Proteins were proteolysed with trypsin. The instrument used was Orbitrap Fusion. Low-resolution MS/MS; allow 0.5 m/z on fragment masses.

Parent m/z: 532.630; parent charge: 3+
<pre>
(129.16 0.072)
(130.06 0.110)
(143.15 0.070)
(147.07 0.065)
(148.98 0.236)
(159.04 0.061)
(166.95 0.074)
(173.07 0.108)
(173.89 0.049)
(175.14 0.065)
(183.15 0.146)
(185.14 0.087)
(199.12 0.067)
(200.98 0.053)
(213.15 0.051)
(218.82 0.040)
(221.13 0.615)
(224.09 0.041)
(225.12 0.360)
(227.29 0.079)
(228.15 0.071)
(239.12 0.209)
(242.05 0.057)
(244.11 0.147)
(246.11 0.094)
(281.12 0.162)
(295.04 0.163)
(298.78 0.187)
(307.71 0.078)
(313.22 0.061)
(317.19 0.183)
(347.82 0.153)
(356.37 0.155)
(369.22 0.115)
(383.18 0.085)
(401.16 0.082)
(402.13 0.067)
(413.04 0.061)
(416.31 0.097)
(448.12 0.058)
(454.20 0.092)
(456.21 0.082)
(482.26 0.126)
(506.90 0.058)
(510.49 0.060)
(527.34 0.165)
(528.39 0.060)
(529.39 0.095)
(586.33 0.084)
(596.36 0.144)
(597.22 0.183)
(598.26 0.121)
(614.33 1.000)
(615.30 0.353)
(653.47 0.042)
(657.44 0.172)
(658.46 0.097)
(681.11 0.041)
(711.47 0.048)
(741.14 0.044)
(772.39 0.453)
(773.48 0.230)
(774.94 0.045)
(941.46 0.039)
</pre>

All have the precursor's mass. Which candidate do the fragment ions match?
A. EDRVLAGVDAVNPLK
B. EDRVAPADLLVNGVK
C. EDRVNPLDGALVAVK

C fits best.

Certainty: 0.99
Peak annotations: y1 = 147.07, y2 = 246.11, y3 = 317.19, y4 = 416.31, y5 = 529.39, y7 = 657.44, y8 = 772.39, b3 = 401.16, b5 = 614.33, b5++ = 307.71, b6 = 711.47, b6++ = 356.37, y1-H2O = 129.16, y1-NH3 = 130.06, b3-H2O = 383.18, b4-H2O = 482.26, b5-H2O = 596.36, b5-NH3 = 597.22, a5 = 586.33, b5 M+1 = 615.30, y7 M+1 = 658.46, y8 M+1 = 773.48